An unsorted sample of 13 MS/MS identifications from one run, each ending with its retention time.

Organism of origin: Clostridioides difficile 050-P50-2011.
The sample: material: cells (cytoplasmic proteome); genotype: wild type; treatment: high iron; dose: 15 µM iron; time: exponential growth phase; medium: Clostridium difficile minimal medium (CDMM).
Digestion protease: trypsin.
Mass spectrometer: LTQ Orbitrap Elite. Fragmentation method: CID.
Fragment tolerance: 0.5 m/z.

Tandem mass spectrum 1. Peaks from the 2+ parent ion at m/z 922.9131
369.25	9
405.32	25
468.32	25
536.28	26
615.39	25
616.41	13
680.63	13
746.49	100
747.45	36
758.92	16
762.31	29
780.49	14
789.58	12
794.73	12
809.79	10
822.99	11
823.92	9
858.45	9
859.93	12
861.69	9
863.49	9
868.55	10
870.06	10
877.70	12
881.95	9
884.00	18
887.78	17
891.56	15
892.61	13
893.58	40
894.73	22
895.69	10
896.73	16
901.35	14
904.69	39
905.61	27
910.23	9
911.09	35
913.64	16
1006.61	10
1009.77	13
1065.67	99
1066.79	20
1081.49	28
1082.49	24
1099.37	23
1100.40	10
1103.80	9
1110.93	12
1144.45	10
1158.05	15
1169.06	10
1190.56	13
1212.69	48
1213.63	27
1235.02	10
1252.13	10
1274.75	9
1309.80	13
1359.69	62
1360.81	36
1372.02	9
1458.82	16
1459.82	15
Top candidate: EQEVFM[Oxidation]GDFPLMTER
Confidence in the match: 99%
Fragment annotation: y3 405.32 | y4 536.28 | y6 746.49 | y7 893.58 | y9 1065.67 | y10 1212.69 | y11 1359.69 | y11^2 680.63 | y12 1458.82 | y13^2 794.73 | y14^2 858.45 | b6 780.49 | b11 1309.80 | b3-H2O 369.25 | b4-H2O 468.32 | b5-H2O 615.39 | b6-H2O 762.31 | b9-H2O 1081.49 | y6 M+1 747.45 | y7 M+1 894.73 | y9 M+1 1066.79 | y10 M+1 1213.63 | y11 M+1 1360.81 | y12 M+1 1459.82
Recorded at 71.5 min

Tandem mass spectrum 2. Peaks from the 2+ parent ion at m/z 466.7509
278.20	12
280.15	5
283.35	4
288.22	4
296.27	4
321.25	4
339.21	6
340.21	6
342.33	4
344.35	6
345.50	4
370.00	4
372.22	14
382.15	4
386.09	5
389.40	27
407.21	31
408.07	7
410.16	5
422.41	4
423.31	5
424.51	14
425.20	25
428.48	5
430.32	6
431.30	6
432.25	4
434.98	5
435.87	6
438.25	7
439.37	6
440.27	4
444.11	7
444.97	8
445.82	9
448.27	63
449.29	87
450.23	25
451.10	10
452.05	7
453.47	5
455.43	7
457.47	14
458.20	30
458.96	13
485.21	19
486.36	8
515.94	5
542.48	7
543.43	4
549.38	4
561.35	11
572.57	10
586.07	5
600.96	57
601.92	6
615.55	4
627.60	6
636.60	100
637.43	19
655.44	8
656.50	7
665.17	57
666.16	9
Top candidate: [Gln->pyro-Glu]-QM[Oxidation]IIGIMK
Confidence in the match: 95%
Fragment annotation: y2 278.20 | y4 448.27 | y5 561.35 | b3 372.22 | b4 485.21 | b6 655.44 | prec-H2O^2 458.20 | b4 M+1 486.36
Recorded at 59.7 min

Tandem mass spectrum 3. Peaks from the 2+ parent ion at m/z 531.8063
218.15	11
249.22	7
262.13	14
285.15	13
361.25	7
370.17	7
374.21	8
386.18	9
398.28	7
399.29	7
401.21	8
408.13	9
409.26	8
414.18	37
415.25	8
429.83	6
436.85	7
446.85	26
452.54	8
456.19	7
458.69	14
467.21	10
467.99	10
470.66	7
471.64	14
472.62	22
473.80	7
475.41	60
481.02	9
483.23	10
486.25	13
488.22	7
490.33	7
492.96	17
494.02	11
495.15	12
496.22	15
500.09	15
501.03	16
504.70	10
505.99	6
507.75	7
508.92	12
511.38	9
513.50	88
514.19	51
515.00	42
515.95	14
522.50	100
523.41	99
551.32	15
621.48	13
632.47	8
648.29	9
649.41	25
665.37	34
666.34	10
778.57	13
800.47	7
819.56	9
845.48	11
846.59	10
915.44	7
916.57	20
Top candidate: LGNINHPVAK
Confidence in the match: 99%
Fragment annotation: y2 218.15 | y4 414.18 | y5 551.32 | y6 665.37 | y7 778.57 | y8^2 446.85 | y9^2 475.41 | b3 285.15 | b4 398.28 | b6 649.41 | b8 845.48 | b9 916.57 | a4 370.17 | prec-H2O^2 522.50 | y4 M+1 415.25 | y6 M+1 666.34
Recorded at 22.5 min

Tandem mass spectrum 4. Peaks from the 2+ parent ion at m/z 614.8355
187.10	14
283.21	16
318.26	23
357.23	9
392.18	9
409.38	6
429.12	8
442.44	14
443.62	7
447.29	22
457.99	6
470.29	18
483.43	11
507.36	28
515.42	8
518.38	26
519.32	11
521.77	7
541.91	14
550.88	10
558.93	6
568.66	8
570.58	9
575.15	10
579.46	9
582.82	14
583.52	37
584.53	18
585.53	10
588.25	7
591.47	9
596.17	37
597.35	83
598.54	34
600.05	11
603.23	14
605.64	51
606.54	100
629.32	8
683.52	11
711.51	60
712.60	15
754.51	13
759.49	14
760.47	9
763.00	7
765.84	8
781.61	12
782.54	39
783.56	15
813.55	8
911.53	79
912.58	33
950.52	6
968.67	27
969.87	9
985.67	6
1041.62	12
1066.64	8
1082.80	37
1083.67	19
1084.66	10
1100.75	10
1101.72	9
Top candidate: REAILQAEGNK
Confidence in the match: 99%
Fragment annotation: y3 318.26 | y4 447.29 | y5 518.38 | y7 759.49 | b3 357.23 | b4 470.29 | b5 583.52 | b6 711.51 | b7 782.54 | b8 911.53 | b9 968.67 | b10 1082.80 | b10^2 541.91 | y6-NH3 629.32 | b9-H2O 950.52 | a4 442.44 | a6 683.52 | a7 754.51 | prec-H2O^2 605.64 | y5 M+1 519.32 | b5 M+1 584.53 | b6 M+1 712.60 | b7 M+1 783.56 | b8 M+1 912.58 | b9 M+1 969.87 | b10 M+1 1083.67
Recorded at 25.0 min

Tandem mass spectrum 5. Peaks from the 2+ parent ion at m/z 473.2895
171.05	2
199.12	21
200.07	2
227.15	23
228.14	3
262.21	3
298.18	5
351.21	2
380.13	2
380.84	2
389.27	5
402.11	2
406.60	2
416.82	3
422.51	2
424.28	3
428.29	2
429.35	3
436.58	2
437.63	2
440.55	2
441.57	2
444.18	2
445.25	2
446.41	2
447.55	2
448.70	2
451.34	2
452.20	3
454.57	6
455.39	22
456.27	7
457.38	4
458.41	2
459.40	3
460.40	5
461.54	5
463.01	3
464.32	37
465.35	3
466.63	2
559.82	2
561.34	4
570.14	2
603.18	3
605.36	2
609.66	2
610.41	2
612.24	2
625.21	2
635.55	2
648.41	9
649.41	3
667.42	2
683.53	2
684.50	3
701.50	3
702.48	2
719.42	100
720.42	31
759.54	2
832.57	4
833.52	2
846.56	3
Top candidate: IIASTATIR
Confidence in the match: 99%
Fragment annotation: y3 389.27 | y4 460.40 | y5 561.34 | y6 648.41 | y7 719.42 | y8 832.57 | y8^2 416.82 | b2 227.15 | b3 298.18 | y7-H2O 701.50 | a2 199.12 | prec-H2O^2 464.32 | y6 M+1 649.41 | y7 M+1 720.42 | y8 M+1 833.52
Recorded at 31.6 min

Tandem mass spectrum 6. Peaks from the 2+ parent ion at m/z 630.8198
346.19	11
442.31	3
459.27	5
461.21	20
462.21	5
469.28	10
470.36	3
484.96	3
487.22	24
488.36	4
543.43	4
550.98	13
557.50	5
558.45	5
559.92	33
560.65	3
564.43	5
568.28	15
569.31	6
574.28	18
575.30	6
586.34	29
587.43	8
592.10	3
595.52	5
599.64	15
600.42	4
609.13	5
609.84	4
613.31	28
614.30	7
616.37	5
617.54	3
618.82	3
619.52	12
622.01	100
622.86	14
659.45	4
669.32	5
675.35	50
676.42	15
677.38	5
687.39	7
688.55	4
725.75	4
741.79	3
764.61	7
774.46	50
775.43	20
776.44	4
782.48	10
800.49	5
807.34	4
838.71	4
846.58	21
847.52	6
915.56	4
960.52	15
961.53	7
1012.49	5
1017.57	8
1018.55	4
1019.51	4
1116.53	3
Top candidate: AATGWVTIDGNR
Confidence in the match: 99%
Fragment annotation: y3 346.19 | y4 461.21 | y5 574.28 | y6 675.35 | y7 774.46 | y8 960.52 | y9 1017.57 | y10^2 559.92 | b5 487.22 | b6 586.34 | b7 687.39 | b8 800.49 | b9 915.56 | y10-H2O^2 550.98 | b5-H2O 469.28 | b6-H2O 568.28 | b7-H2O 669.32 | b8-H2O 782.48 | a5 459.27 | prec-H2O^2 622.01 | y4 M+1 462.21 | b5-H2O M+1 470.36 | b5 M+1 488.36 | b6-H2O M+1 569.31 | y5 M+1 575.30 | b6 M+1 587.43 | y6 M+1 676.42 | b7 M+1 688.55 | y7 M+1 775.43 | y8 M+1 961.53 | y9 M+1 1018.55
Recorded at 48.9 min

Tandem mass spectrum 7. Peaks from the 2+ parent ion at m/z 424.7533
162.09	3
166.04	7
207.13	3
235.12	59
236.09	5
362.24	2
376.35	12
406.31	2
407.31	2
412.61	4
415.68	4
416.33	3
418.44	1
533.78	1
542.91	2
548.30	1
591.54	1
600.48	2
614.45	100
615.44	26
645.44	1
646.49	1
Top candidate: PHPVTIGK
Confidence in the match: 98%
Fragment annotation: y6 614.45 | y7^2 376.35 | b2 235.12 | b6 645.44 | a2 207.13 | prec-H2O^2 415.68 | y6 M+1 615.44
Recorded at 18.3 min

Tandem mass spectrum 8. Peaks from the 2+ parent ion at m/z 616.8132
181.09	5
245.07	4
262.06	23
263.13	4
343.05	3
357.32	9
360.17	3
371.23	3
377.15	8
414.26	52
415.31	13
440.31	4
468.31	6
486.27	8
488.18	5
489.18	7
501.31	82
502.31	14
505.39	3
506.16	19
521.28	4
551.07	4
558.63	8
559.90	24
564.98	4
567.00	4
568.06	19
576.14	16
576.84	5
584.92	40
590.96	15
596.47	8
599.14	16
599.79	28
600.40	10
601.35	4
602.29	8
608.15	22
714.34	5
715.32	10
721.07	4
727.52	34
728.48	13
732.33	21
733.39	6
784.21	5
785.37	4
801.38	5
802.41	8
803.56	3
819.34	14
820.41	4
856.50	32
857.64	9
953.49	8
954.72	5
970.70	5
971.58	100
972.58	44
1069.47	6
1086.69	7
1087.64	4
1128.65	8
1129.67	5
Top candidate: NM[Oxidation]DELLSGPLK
Confidence in the match: 99%
Fragment annotation: y3 357.32 | y4 414.26 | y5 501.31 | y7 727.52 | y8 856.50 | y9 971.58 | y9^2 486.27 | y10^2 559.90 | b2 262.06 | b3 377.15 | b4 506.16 | b6 732.33 | b7 819.34 | y6-H2O 596.47 | y9-H2O 953.49 | b2-NH3 245.07 | b3-NH3 360.17 | b4-H2O 488.18 | b4-NH3 489.18 | b5-NH3 602.29 | b6-H2O 714.34 | b6-NH3 715.32 | b7-H2O 801.38 | b7-NH3 802.41 | b10-NH3 1069.47 | prec-H2O^2 608.15 | y4 M+1 415.31 | y5 M+1 502.31 | y7 M+1 728.48 | b6 M+1 733.39 | b7-NH3 M+1 803.56 | b7 M+1 820.41 | y8 M+1 857.64 | y9 M+1 972.58
Recorded at 49.9 min

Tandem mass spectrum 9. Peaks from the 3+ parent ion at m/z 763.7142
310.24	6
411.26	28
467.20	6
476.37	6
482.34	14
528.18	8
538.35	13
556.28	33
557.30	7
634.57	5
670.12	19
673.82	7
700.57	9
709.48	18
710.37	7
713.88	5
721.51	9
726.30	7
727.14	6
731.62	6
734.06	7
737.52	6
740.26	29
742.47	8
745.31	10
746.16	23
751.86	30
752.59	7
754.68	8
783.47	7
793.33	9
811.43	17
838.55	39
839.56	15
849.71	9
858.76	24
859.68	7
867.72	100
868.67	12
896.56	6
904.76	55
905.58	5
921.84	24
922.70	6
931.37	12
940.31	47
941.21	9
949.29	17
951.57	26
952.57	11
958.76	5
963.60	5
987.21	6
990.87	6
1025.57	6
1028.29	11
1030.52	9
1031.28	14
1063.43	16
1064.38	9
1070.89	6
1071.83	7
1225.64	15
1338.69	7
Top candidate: YASAYPGTPSTEILENIATYK
Confidence in the match: 99%
Fragment annotation: y2 310.24 | y3 411.26 | y4 482.34 | y6 709.48 | y7 838.55 | y8 951.57 | y8^2 476.37 | y13^2 740.26 | y16^2 867.72 | y17^2 949.29 | y19^2 1028.29 | b5 556.28 | b8 811.43 | b12 1225.64 | b13 1338.69 | b13^2 670.12 | b17^2 904.76 | b18^2 940.31 | b5-H2O 538.35 | b8-H2O 793.33 | a8 783.47 | b5 M+1 557.30 | y7 M+1 839.56 | y8 M+1 952.57
Recorded at 75.5 min

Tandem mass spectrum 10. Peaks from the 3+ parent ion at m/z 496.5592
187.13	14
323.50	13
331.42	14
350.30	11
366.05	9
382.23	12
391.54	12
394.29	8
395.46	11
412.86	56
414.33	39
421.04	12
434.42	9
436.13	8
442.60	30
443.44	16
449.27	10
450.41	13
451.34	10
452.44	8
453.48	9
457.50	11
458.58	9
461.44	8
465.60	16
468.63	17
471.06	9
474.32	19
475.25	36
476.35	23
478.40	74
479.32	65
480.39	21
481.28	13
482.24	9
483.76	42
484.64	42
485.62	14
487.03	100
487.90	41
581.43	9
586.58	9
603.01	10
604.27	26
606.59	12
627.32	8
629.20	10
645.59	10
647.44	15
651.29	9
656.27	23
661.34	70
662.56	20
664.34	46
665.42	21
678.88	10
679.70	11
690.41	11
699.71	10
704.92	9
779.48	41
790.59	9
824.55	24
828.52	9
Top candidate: IGDYSQYGEAQEK
Confidence in the match: 99%
Fragment annotation: y4 475.25 | y5 604.27 | y6 661.34 | y6^2 331.42 | y7^2 412.86 | b4 449.27 | b6 664.34 | b7^2 414.33 | b6 M+1 665.42
Recorded at 36.2 min

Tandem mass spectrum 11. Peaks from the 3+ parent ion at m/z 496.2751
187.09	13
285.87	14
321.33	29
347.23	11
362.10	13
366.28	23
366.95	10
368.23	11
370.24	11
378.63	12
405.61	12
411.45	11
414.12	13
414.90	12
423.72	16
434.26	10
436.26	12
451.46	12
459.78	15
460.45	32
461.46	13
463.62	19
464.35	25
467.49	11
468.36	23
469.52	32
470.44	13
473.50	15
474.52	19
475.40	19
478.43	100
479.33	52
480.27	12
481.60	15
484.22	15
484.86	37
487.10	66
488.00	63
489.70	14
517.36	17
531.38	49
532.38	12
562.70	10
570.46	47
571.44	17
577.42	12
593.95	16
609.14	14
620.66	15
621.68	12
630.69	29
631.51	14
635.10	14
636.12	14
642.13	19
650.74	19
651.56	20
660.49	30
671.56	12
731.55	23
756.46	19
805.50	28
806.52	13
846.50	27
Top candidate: IITNQADAEAIVTK
Confidence in the match: 99%
Fragment annotation: y3 347.23 | y4 460.45 | y5 531.38 | y6 660.49 | y7 731.55 | y7^2 366.28 | y8 846.50 | y8^2 423.72 | b5 570.46 | b7 756.46 | b12^2 620.66 | y4 M+1 461.46 | y5 M+1 532.38 | b5 M+1 571.44
Recorded at 45.0 min

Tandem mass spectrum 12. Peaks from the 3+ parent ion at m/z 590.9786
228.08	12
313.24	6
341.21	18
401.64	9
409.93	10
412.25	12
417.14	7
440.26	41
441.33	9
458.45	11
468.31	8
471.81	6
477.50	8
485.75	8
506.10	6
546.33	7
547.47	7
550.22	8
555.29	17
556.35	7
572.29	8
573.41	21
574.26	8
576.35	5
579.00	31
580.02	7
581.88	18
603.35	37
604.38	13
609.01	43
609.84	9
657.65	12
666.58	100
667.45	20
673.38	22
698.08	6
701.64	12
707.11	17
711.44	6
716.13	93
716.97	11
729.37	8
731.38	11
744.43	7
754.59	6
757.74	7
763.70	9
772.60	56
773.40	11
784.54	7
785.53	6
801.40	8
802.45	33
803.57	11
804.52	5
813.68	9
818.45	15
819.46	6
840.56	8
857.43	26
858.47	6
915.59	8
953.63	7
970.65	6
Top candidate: GGIIVDPSTLSQGELER
Confidence in the match: 99%
Fragment annotation: y3 417.14 | y4 546.33 | y5 603.35 | y6 731.38 | y7 818.45 | y7^2 409.93 | y11^2 609.01 | y12^2 666.58 | y13^2 716.13 | y14^2 772.60 | y16^2 857.43 | b3 228.08 | b4 341.21 | b5 440.26 | b6 555.29 | b9 840.56 | b10 953.63 | b10^2 477.50 | y7-NH3 801.40 | b10-H2O^2 468.31 | a4 313.24 | b5 M+1 441.33 | b6 M+1 556.35 | y5 M+1 604.38 | y7 M+1 819.46
Recorded at 62.3 min

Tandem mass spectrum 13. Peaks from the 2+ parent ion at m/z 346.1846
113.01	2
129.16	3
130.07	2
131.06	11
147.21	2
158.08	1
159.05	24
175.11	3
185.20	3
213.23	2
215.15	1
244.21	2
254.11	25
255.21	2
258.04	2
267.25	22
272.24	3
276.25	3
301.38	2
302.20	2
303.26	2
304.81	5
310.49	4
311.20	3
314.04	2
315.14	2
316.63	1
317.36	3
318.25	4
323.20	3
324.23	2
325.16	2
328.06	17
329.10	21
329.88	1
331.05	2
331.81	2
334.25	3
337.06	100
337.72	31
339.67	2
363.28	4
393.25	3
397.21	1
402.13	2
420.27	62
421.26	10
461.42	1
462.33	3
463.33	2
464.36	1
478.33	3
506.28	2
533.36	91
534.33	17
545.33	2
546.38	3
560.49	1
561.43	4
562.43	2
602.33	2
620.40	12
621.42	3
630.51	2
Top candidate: ASIGSEK
Confidence in the match: 99%
Fragment annotation: y1 147.21 | y2 276.25 | y3 363.28 | y4 420.27 | y5 533.36 | y5^2 267.25 | y6 620.40 | b2 159.05 | b3 272.24 | b4 329.10 | y1-H2O 129.16 | y6-H2O 602.33 | b3-H2O 254.11 | b4-H2O 311.20 | a2 131.06 | prec-H2O^2 337.06 | y4 M+1 421.26 | y5 M+1 534.33 | y6 M+1 621.42
Recorded at 10.1 min